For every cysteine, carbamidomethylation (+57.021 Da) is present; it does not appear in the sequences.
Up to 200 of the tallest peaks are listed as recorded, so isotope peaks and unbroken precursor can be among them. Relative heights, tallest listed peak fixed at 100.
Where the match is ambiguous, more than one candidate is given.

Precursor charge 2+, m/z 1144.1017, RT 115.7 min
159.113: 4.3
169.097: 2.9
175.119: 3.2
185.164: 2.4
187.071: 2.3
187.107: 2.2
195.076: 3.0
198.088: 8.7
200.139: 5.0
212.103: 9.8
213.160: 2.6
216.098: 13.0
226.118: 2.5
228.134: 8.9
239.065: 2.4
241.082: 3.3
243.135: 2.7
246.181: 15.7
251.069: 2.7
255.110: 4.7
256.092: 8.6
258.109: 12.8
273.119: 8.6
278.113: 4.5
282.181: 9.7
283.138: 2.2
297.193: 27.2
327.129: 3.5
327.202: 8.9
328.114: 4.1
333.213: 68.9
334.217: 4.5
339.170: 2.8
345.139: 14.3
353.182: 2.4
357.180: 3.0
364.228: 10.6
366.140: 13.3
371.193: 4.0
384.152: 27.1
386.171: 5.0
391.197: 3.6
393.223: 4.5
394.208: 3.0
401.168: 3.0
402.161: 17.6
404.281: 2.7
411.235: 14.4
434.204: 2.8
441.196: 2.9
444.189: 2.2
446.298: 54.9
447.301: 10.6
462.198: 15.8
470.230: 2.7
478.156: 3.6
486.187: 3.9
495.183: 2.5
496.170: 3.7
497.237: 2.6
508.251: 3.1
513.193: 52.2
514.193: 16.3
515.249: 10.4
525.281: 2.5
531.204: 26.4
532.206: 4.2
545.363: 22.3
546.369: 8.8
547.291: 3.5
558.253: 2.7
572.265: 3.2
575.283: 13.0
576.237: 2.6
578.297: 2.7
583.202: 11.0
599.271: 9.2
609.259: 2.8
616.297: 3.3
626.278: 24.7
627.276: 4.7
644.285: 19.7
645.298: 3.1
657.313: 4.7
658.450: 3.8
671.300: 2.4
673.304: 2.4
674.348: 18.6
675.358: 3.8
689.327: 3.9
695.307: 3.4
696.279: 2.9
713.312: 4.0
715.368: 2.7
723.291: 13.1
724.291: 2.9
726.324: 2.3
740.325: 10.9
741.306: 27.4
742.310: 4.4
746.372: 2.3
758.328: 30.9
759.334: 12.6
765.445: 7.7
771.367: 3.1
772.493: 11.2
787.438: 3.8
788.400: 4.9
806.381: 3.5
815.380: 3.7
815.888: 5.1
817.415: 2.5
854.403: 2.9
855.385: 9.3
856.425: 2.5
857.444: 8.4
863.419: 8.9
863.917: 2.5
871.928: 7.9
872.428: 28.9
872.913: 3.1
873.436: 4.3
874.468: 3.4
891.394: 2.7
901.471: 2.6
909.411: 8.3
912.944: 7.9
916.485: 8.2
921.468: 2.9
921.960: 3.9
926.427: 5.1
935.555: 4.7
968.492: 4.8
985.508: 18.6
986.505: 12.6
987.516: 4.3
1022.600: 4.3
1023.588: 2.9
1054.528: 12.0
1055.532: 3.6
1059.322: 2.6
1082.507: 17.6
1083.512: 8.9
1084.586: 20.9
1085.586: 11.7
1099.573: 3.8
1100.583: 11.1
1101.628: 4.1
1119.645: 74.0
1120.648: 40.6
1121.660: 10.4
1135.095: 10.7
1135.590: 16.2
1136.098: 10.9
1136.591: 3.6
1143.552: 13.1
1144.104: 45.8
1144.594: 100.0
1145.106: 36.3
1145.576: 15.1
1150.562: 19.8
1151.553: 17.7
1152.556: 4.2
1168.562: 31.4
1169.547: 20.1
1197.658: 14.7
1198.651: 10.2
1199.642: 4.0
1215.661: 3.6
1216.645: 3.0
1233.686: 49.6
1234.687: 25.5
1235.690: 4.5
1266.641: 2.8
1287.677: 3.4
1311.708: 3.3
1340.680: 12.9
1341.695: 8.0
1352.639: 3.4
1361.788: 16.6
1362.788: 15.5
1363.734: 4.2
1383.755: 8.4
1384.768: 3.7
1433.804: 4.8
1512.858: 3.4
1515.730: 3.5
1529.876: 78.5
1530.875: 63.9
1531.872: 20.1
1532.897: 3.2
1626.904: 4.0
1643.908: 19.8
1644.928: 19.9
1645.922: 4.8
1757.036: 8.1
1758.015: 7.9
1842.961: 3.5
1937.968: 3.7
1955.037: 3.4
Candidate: EGSQELNPAKNPSYNLVISVK
ID confidence: high
Other possibilities: none
PTMs: none | Molecular formula: C100H163N27O34 | Error: +1.4 ppm | Intensity explained: 65% | Protein match: Cadherin-17 (CDH17, Q12864) | Position in protein: 194-214 | Protein's organism: Homo sapiens
Matched peaks:
- internal-SV-CO, 159.11
- internal-PA, 169.10
- internal-LV-CO, 185.16
- b2+, 187.07
- internal-SV, 187.11
- internal-SQ-H2O, 198.09
- internal-AK, 200.14
- internal-NP, 212.10
- internal-LV, 213.16
- internal-SQ, 216.10
- internal-LN, 228.13
- internal-EL, 243.14
- y2+, 246.18
- internal-GSQ-H2O, 255.11
- b3-H2O+, 256.09
- internal-QE, 258.11
- internal-GSQ, 273.12
- internal-YN, 278.11
- internal-NPA, 283.14
- internal-PAK, 297.19
- internal-SQE-H2O, 327.13
- internal-NLV, 327.20
- y3+, 333.21
- y3+ M+1, 334.22
- internal-ELN-H2O, 339.17
- internal-SQE, 345.14
- internal-QEL-H2O, 353.18
- internal-ELN, 357.18
- internal-QEL, 371.19
- b4-H2O+, 384.15
- internal-YNL, 391.20
- b4+, 402.16
- internal-NPAK, 411.24
- y4+, 446.30
- y4+ M+1, 447.30
- internal-NPSY, 462.20
- b5-H2O+, 513.19
- b5-H2O+ M+1, 514.19
- b5+, 531.20
- b5+ M+1, 532.21
- y5+, 545.36
- y5+ M+1, 546.37
- internal-PSYNL, 575.28
- a6+, 616.30
- b6-H2O+, 626.28
- b6-H2O+ M+1, 627.28
- b6+, 644.29
- y6+, 658.45
- internal-PSYNLV, 674.35
- b7-H2O+, 740.33
- b7-NH3+, 741.31
- b7-NH3+ M+1, 742.31
- b7+, 758.33
- b7+ M+1, 759.33
- y14++, 765.45
- y7+, 772.49
- b15-H2O++, 806.38
- b15++, 815.38
- b15++ M+1, 815.89
- b8+, 855.39
- b16-NH3++, 863.42
- b16-NH3++ M+1, 863.92
- b16++, 871.93
- b9-NH3+, 909.41
- b17-NH3++, 912.94
- b17++, 921.47
- b9+, 926.43
- y8+, 935.56
- y9+, 1022.60
- b10+, 1054.53
- b10+ M+1, 1055.53
- y10-H2O+, 1101.63
- y10+, 1119.65
- y10+ M+1, 1120.65
- y10+ M+2, 1121.66
- precursor-H2O++, 1135.10
- precursor-H2O++ M+1, 1135.59
- precursor-H2O++ M+2, 1136.10
- precursor-H2O++ M+3, 1136.59
- precursor++, 1144.10
- b11-H2O+, 1150.56
- b11+, 1168.56
- y11-H2O+, 1215.66
- y11-NH3+, 1216.65
- y11+, 1233.69
- y11+ M+1, 1234.69
- y11+ M+2, 1235.69
- b13+, 1352.64
- y12+, 1361.79
- y12+ M+1, 1362.79
- y14-NH3+, 1512.86
- b14+, 1515.73
- y14+, 1529.88
- y14+ M+1, 1530.88
- y14+ M+2, 1531.87
- y15-NH3+, 1626.90
- y15+, 1643.91
- b18-NH3+, 1937.97

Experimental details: The sample under study is from Homo sapiens. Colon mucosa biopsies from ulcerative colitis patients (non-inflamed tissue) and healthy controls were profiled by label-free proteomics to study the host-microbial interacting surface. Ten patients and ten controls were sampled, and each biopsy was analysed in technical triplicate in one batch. Conditions of this sample: material: colon mucosa biopsy (sigmoid); clinical group: ulcerative colitis (non-inflamed tissue); method: nanoLC C18, Q Exactive Plus, positive DDA, label-free. Peptides were generated by digestion with trypsin. Fragmentation used: HCD.